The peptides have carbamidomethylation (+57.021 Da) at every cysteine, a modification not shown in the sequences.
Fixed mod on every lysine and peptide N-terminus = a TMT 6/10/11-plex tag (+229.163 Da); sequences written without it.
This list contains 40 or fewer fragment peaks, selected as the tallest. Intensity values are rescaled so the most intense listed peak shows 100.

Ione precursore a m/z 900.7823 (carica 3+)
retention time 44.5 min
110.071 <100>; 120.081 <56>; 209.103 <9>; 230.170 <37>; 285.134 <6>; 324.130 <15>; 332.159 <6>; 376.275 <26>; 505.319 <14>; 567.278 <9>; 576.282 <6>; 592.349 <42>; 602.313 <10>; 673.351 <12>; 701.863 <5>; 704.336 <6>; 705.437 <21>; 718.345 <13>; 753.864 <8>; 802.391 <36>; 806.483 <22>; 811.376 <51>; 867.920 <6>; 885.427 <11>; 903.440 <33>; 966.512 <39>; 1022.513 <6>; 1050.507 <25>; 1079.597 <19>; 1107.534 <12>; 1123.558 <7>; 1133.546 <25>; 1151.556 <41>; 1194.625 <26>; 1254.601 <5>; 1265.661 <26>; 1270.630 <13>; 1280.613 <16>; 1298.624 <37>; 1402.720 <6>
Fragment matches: y1 376.275; y2 505.319; y3 592.349; y4 705.437; y5 806.483; y6 966.512; y7 1079.597; y8 1194.625; y9 1265.661; y10 1402.720; y10^2+ 701.863; b3 602.313; b4 673.351; b5 802.391; b6 903.440; b7 1050.507; b8 1151.556; b9 1298.624; b10^2+ 718.345; b11^2+ 753.864; b12^2+ 811.376; b13^2+ 867.920; b6-H2O 885.427; b8-H2O 1133.546; b9-H2O 1280.613; a7 1022.513; a8 1123.558; a9 1270.630; internal-HA 209.103; internal-FH 285.134; internal-HAD 324.130; immonium H 110.071; immonium F 120.081; tag ion 230.170
Interpretation: E[Dehydrated]FNAETFTFHADICTLSEK - 0.85 / something else - 0.15
Mods: dehydration on E1; Molecular formula: C116[13C]8H184N26[15N]2O37S; Monoisotopic mass: 2699.3307 Da; Mass error: -2.1 ppm; Bond coverage: 16 of 18; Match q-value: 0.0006; Protein: Albumin (ALB, P02768); Residues: 525-543; Taxon: Homo sapiens; Stretches of unproven order: E1-N3

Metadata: Species of origin: Homo sapiens. Sample conditions: material: vitreous humor. The proteins had been digested by trypsin. The fragmentation method was HCD, and the measurements were made on Orbitrap Exploris 480.